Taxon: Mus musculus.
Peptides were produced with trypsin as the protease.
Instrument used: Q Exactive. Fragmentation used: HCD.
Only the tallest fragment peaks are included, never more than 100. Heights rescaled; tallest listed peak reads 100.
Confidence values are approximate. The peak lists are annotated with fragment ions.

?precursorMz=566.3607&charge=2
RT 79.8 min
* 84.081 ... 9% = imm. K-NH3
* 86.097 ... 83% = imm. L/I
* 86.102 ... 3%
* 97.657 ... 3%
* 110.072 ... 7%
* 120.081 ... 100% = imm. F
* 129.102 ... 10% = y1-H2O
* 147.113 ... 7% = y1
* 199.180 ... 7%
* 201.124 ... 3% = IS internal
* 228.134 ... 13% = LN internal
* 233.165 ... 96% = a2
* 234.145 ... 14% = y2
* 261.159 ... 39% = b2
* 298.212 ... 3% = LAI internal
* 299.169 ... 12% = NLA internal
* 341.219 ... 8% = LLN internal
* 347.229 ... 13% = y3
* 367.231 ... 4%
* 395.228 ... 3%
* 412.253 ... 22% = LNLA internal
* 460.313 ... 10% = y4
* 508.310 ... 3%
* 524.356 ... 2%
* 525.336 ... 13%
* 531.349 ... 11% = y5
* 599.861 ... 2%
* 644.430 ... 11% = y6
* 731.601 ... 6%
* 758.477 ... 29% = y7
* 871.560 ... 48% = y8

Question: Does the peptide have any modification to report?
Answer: No, none.

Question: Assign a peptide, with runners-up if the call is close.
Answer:
* FLLNLAIISK: 99%